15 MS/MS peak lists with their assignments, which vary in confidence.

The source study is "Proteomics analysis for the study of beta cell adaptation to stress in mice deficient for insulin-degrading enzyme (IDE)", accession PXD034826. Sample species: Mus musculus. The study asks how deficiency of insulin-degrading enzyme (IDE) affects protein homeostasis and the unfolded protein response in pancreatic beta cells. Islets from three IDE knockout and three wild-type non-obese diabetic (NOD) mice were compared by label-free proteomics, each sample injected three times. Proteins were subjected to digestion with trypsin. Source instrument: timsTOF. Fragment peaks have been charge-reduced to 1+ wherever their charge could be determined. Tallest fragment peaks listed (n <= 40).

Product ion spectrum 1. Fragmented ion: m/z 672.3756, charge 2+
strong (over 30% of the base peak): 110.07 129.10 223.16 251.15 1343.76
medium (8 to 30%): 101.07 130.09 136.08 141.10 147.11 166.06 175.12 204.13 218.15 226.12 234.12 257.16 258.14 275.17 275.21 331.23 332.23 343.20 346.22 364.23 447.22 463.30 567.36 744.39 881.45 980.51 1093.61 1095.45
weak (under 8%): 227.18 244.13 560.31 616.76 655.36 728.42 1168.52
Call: HLLVHAPEDK[Carbamidomethyl]K
Posterior probability: 25%
Other possibilities: HLLVH[Carbamidomethyl]APEDKK (confidence 20%); HLLVHAPED[Carbamidomethyl]KK (confidence 10%); HLLVHAPE[Carbamidomethyl]DKK (confidence 10%)
Observed mass: 1342.737 Da
Identified fragments (best match): 147.11 [y1], 332.23 [y2], 744.39 [y6], 881.45 [y7], 980.51 [y8], 1093.61 [y9], 251.15 [b2], 364.23 [b3], 463.30 [b4], 129.10 [y1-H2O], 130.09 [y1-NH3], 346.22 [b3-H2O], 223.16 [a2], 227.18 [internal LL], 110.07 [Imm-H]

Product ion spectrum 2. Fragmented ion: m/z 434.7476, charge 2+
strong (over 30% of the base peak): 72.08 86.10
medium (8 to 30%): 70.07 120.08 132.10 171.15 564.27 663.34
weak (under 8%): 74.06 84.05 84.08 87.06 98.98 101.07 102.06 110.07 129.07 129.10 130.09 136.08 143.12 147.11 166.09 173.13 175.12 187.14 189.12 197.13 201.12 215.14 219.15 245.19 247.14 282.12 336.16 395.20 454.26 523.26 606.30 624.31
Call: SGHIQTLL
Posterior probability: 80%
Observed mass: 867.481 Da
Identified fragments: 132.10 [y1], 245.19 [y2], 282.12 [b3], 395.20 [b4], 523.26 [b5], 624.31 [b6], 606.30 [b6-H2O], 74.06 [Imm-T], 84.05 [Imm-Q-NH3], 86.10 [Imm-L/I], 101.07 [Imm-Q], 110.07 [Imm-H]

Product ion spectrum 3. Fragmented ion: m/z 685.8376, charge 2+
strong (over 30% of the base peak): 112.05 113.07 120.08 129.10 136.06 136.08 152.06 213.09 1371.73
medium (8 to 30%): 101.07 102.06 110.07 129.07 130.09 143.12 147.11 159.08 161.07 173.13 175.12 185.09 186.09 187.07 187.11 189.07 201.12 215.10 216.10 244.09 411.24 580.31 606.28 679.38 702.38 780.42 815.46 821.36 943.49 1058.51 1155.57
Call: VDPDYTVYAQAK isolated at M+1
Posterior probability: 99%
Modified residues: none; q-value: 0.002; Source protein: Neutral alpha-glucosidase C (Ganc, Q8BVW0); Position in protein: 426-437; Observed mass: 1369.661 Da (M+1 peak)
Identified fragments: 147.11 [y1], 580.31 [y5], 679.38 [y6], 780.42 [y7], 943.49 [y8], 1058.51 [y9], 1155.57 [y10], 215.10 [b2], 129.10 [y1-H2O], 130.09 [y1-NH3], 201.12 [y2-NH3], 187.11 [a2], 101.07 [Imm-Q], 136.08 [Imm-Y]

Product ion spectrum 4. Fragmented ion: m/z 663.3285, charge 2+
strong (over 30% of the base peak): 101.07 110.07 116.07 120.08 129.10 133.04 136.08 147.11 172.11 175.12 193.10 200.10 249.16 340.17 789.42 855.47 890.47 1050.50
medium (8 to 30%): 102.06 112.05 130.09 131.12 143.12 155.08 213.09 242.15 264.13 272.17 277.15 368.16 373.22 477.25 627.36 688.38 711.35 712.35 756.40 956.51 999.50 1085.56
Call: [Carbamidomethyl]-AAQTSVAYGC[Carbamidomethyl]IK
Posterior probability: 35%
Observed mass: 1324.642 Da
Identified fragments: 147.11 [y1], 477.25 [y4], 711.35 [y6], 200.10 [b2], 129.10 [y1-H2O], 130.09 [y1-NH3], 101.07 [a1], 172.11 [a2], 133.04 [Imm-C(cam)], 136.08 [Imm-Y]

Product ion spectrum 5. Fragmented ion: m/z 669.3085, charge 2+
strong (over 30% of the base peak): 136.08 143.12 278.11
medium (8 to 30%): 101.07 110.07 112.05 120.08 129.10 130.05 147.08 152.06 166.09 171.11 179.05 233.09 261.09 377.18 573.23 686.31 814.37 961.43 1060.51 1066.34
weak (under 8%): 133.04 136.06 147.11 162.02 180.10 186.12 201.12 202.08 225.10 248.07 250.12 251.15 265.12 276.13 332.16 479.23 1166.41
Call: YNVFQIHSDSQ
Posterior probability: 99%
Modified residues: none; Error: -1.7 ppm; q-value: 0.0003; Source protein: SEC24 homolog D, COPII coat complex component (Sec24d, Q6NXL1); Position in protein: 661-671; Observed mass: 1336.602 Da; Peptide ends: one end was not made by the enzyme
Identified fragments: 147.08 [y1], 573.23 [y5], 686.31 [y6], 814.37 [y7], 961.43 [y8], 1060.51 [y9], 278.11 [b2], 377.18 [b3], 130.05 [y1-NH3], 261.09 [b2-NH3], 250.12 [a2], 225.10 [internal HS], 251.15 [internal IH], 276.13 [internal FQ], 101.07 [Imm-Q], 110.07 [Imm-H], 120.08 [Imm-F], 136.08 [Imm-Y]

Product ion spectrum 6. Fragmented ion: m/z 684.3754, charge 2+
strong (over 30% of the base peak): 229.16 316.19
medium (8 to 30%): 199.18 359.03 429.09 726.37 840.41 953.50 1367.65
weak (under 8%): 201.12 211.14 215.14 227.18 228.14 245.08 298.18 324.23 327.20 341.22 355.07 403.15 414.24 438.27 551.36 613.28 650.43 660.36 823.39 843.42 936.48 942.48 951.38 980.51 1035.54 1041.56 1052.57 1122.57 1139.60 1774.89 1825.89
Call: ASEDPLLNLVSPL
Posterior probability: 99%
Modified residues: none; Error: +1.4 ppm; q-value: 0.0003; Source protein: Probable aminopeptidase NPEPL1 (Npepl1, Q6NSR8); Position in protein: 490-502; Observed mass: 1366.736 Da; Peptide ends: one end was not made by the enzyme
Identified fragments: 229.16 [y2], 316.19 [y3], 403.15 [b4], 613.28 [b6], 726.37 [b7], 840.41 [b8], 953.50 [b9], 1052.57 [b10], 1139.60 [b11], 211.14 [y2-H2O], 298.18 [y3-H2O], 823.39 [b8-NH3], 936.48 [b9-NH3], 1035.54 [b10-NH3], 1122.57 [b11-NH3], 199.18 [internal LL-CO], 227.18 [internal LL], 228.14 [internal LN], 245.08 [internal ED], 324.23 [internal PLL], 327.20 [internal NLV], 341.22 [internal LLN], 414.24 [internal NLVS], 438.27 [internal PLLN], 551.36 [internal PLLNL], 650.43 [internal PLLNLV]

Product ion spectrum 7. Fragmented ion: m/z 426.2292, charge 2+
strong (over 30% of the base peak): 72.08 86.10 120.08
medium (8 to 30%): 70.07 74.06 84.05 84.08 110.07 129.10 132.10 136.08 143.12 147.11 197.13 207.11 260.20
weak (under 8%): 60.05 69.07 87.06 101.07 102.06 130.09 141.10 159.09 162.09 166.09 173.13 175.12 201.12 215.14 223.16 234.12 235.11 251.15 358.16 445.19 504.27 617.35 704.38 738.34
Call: FSIEDLK
Posterior probability: 80%
Observed mass: 850.444 Da
Identified fragments: 147.11 [y1], 260.20 [y2], 504.27 [y4], 617.35 [y5], 704.38 [y6], 235.11 [b2], 129.10 [y1-H2O], 130.09 [y1-NH3], 207.11 [a2], 173.13 [internal SI-CO], 201.12 [internal SI], 358.16 [internal IED], 445.19 [internal SIED], 60.05 [Imm-S], 84.05 [Imm-E-H2O], 84.08 [Imm-K-NH3], 86.10 [Imm-L/I], 102.06 [Imm-E], 120.08 [Imm-F]

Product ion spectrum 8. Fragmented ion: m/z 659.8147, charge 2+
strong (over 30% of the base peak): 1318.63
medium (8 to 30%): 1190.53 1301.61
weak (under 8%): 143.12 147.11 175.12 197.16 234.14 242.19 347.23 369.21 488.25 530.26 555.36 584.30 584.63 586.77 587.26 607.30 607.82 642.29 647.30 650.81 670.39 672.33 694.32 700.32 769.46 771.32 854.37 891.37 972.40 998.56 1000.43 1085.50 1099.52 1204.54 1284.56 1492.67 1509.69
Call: KGNKEDYDLSK plus a sodium ion in place of a proton (+21.982 Da), site not determined
Posterior probability: 90%
Source protein: Secretogranin-3 (Scg3, P47867); Position in protein: 428-438; Observed mass: 1317.615 Da
Identified fragments: 147.11 [y1], 234.14 [y2], 347.23 [y3], 647.30 [y5], 891.37 [y7], 1190.53 [y10], 672.33 [b6], 972.40 [b8], 1085.50 [b9], 586.77 [b10^2+], 587.26 [y10-NH3^2+], 650.81 [p-H2O^2+], 1318.63 [p]

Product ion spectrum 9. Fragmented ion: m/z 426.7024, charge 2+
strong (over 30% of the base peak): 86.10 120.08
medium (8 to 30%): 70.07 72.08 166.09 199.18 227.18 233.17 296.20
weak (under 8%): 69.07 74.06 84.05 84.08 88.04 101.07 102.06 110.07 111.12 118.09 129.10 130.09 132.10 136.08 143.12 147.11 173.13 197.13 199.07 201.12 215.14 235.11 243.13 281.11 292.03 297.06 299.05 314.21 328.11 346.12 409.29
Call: no peptide assigned
Observed mass: 851.390 Da

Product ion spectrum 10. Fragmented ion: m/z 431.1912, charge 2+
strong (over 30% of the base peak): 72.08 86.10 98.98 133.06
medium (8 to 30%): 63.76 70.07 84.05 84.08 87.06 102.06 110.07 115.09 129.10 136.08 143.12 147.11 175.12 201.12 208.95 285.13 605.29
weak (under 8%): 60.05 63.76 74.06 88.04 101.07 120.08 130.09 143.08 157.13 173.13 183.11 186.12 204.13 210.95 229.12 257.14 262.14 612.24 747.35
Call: no peptide assigned
Observed mass: 860.368 Da

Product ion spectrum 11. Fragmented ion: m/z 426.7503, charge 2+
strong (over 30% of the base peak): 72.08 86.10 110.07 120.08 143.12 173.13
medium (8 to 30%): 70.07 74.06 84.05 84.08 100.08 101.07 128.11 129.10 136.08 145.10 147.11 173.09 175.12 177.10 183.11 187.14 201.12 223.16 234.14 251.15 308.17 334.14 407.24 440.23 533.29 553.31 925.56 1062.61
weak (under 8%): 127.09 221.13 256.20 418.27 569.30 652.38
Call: VTVLGHVQ
Posterior probability: 55%
Observed mass: 851.486 Da
Identified fragments: 440.23 [y4], 553.31 [y5], 652.38 [y6], 201.12 [b2], 183.11 [b2-H2O], 173.13 [a2], 308.17 [internal LGH], 407.24 [internal VLGH], 72.08 [Imm-V], 74.06 [Imm-T], 84.05 [Imm-Q-NH3], 86.10 [Imm-L/I], 101.07 [Imm-Q], 110.07 [Imm-H]

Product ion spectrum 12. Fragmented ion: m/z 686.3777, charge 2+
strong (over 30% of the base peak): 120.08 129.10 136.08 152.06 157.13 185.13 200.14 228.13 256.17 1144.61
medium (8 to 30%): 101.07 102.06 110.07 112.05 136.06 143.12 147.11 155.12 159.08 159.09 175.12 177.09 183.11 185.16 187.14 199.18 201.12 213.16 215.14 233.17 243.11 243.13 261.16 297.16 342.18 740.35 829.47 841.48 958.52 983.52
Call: NLSVENAWGILR
Posterior probability: 50%
Observed mass: 1370.741 Da
Identified fragments: 175.12 [y1], 829.47 [y7], 958.52 [y8], 1144.61 [y10], 228.13 [b2], 297.16 [b3-H2O], 200.14 [a2], 102.06 [Imm-E], 159.09 [Imm-W]

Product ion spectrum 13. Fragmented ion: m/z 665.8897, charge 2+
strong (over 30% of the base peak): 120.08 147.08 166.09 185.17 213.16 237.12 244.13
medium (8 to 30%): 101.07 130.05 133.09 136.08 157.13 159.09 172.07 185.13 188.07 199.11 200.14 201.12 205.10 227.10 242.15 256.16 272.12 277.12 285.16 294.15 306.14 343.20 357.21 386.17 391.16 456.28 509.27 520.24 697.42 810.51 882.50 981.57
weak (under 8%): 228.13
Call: VISGVLQLGNIAF
Posterior probability: 99%
Modified residues: none; Error: -0.6 ppm; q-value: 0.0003; Source protein: Myosin-9 (Myh9, Q8VDD5); Position in protein: 342-354; Observed mass: 1329.765 Da; Peptide ends: one end was not made by the enzyme
Identified fragments: 166.09 [y1], 237.12 [y2], 213.16 [b2], 357.21 [b4], 456.28 [b5], 697.42 [b7], 810.51 [b8], 981.57 [b10], 185.17 [a2], 157.13 [internal IA-CO], 172.07 [internal GN], 185.13 [internal IA], 200.14 [internal NI-CO], 201.12 [internal IS], 228.13 [internal NI], 242.15 [internal LQ], 244.13 [internal SGV], 285.16 [internal LGN], 101.07 [Imm-Q], 120.08 [Imm-F]

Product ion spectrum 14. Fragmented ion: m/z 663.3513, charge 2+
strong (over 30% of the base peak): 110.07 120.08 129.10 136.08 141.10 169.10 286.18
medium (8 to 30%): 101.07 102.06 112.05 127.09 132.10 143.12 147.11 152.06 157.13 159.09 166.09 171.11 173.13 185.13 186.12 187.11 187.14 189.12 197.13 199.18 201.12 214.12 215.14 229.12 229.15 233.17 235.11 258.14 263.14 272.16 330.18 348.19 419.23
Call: NVGLDIEAEVPAV
Posterior probability: 35%
Observed mass: 1324.688 Da
Identified fragments: 189.12 [y2], 286.18 [y3], 214.12 [b2], 171.11 [y2-H2O], 186.12 [a2], 102.06 [Imm-E]

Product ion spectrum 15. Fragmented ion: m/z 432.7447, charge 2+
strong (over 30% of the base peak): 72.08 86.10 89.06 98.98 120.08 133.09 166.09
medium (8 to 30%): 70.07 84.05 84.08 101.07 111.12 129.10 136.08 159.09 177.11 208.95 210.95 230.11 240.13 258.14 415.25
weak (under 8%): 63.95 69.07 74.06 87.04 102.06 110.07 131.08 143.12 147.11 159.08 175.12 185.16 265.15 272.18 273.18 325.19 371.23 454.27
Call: ASVITQVF
Posterior probability: 98%
Modified residues: none; Error: -0.5 ppm; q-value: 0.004; Source protein: Vigilin (Hdlbp, Q8VDJ3); Position in protein: 73-80; Observed mass: 863.475 Da; Peptide ends: one end was not made by the enzyme
Identified fragments: 166.09 [y1], 265.15 [y2], 159.08 [b2], 258.14 [b3], 371.23 [b4], 240.13 [b3-H2O], 454.27 [b5-H2O], 131.08 [a2], 230.11 [internal TQ], 72.08 [Imm-V], 74.06 [Imm-T], 84.05 [Imm-Q-NH3], 86.10 [Imm-L/I], 101.07 [Imm-Q], 120.08 [Imm-F]